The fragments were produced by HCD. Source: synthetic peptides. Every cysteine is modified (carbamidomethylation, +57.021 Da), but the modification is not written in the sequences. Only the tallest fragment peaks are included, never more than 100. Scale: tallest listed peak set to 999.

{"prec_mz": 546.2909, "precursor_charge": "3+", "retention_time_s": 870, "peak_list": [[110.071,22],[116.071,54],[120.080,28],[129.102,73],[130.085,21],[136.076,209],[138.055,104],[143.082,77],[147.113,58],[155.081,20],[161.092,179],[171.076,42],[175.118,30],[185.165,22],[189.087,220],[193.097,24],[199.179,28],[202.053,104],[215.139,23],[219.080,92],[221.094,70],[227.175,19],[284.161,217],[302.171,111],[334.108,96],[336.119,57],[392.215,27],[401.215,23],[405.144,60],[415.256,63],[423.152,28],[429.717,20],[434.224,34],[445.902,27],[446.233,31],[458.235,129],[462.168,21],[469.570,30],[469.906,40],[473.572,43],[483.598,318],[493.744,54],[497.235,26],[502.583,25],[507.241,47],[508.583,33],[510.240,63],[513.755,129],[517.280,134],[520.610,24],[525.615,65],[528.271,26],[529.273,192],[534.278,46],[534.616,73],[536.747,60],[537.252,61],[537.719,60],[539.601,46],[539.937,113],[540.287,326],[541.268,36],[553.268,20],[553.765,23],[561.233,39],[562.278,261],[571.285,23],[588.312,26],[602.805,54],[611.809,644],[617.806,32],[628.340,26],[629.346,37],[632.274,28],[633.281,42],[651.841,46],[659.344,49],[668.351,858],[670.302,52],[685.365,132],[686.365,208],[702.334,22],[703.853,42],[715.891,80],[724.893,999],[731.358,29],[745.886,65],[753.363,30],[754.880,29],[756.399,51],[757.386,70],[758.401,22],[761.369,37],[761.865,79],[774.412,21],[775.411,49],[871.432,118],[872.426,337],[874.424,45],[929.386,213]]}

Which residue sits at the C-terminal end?
Lysine [K].

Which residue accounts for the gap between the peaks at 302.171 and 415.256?
With a residue mass of 113.084, leucine or isoleucine (L/I) matches the gap of 113.085.

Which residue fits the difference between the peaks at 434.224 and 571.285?
Here the gap is 137.061, a match for histidine (H) with its residue mass of 137.059.

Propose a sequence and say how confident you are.
STLIVHQRMHTGEK, probability 99%

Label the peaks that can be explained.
{"110.071": "imm. H", "129.102": "y(1)-H2O", "130.085": "y(1)-NH3", "147.113": "y(1)", "161.092": "a(2)", "171.076": "b(2)-H2O", "189.087": "b(2)", "199.179": "LI-CO internal", "215.139": "TL internal", "227.175": "LI internal", "284.161": "b(3)-H2O", "302.171": "b(3)", "415.256": "b(4)", "429.717": "y(7)++", "434.224": "y(4)", "445.902": "y(11)+++", "446.233": "y(11)+++ isotope", "483.598": "y(12)+++", "493.744": "y(8)++", "517.280": "y(13)+++", "540.287": "parent-H2O+++", "553.268": "y(5)-H2O", "553.765": "y(9)-NH3++", "562.278": "y(9)++", "571.285": "y(5)", "602.805": "y(10)-H2O++", "611.809": "y(10)++", "659.344": "y(11)-H2O++", "668.351": "y(11)++", "715.891": "y(12)-H2O++", "724.893": "y(12)++", "745.886": "b(13)++", "775.411": "y(13)++"}